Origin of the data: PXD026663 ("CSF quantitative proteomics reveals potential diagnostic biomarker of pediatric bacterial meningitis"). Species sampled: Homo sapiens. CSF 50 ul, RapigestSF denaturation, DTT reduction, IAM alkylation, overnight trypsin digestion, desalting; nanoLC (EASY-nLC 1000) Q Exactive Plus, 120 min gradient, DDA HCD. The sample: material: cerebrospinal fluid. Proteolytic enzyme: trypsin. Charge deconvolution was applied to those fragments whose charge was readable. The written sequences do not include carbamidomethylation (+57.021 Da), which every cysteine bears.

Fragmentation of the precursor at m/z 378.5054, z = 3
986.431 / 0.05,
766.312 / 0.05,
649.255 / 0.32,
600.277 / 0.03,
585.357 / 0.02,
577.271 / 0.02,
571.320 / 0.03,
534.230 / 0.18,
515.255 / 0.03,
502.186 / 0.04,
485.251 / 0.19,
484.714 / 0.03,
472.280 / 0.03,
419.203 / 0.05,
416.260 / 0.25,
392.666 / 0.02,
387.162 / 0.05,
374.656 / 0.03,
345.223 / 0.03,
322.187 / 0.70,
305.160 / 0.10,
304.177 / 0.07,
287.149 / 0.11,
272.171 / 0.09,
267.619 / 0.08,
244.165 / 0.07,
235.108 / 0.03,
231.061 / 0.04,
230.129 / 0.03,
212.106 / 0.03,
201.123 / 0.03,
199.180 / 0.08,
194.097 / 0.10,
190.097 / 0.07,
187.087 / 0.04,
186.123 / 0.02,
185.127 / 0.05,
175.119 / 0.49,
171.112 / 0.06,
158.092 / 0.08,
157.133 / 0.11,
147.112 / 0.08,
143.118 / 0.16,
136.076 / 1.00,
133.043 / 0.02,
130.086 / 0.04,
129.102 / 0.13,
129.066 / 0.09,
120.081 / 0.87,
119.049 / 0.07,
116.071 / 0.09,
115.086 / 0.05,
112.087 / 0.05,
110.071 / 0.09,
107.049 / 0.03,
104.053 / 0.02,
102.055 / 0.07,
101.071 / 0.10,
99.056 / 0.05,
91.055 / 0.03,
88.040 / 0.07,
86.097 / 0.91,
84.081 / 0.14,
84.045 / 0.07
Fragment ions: 88.040 imm. D; 112.087 imm. R-NH3; 120.081 imm. F; 136.076 imm. Y; 158.092 y1-NH3; 175.119 y1; 231.061 int(DD); 267.619 b4++; 287.149 b2-NH3; 304.177 b2; 305.160 y2-NH3; 322.187 y2; 387.162 int(RDD); 419.203 b3; 484.714 y7-H2O++; 485.251 y3; 502.186 int(RDDD); 534.230 b4; 600.277 y4; 649.255 b5; 986.431 y7
Possible peptides: {"FRDDDYFR": "very high, 99%"}
PTMs: none
Elemental formula: C51H68N14O16
Calculated monoisotopic mass: 1132.4938 Da
Residues the ladder does not order: none